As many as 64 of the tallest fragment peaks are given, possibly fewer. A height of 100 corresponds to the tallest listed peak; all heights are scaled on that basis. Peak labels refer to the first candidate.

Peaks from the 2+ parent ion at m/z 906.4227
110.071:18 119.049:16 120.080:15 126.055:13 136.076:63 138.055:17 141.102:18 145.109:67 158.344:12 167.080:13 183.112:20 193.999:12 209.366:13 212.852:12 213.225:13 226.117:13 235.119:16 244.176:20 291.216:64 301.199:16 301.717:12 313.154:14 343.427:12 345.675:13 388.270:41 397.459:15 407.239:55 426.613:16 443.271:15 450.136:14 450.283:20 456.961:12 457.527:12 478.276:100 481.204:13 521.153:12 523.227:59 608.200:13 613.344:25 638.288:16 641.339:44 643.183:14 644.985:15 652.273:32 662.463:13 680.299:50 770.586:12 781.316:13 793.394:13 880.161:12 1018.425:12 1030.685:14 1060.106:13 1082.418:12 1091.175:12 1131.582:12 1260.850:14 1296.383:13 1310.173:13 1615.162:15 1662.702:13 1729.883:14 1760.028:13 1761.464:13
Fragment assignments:
523.23	y4
652.27	y5 +E
781.32	y6 +E
244.18	b1 +(+144.10)-V
407.24	b2 +Y
478.28	b3 +A
641.34	b4 +Y
450.28	a3
613.34	a4
136.08	Imm-Y
145.11	intact tag
Match: (+144.10)-VYAYYNLEESC(+57.02)TR
Estimated confidence: 99%
Modifications: an iTRAQ 4-plex tag on the N-terminus and carbamidomethylation on C11; Chemical formula: C77[13C]3H118N19[15N]O26S; Error: -0.5 ppm; Bonds covered: 7 of 12; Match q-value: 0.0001; Protein match: Complement C3 (C3, P01024); Protein positions: 1479-1491; Taxon: Homo sapiens; Neutral mass: 1810.831 Da; Order taken from the database: Y5-L7, S10-R13

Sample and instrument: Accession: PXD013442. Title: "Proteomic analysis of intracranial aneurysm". The sample analysed here came from Homo sapiens. Experimental condition: material: brain vessel tissue; groups in itraq mix: control and three intracranial aneurysm subgroups (pooled). Digestion protease: trypsin. Measured on LTQ Orbitrap (HCD).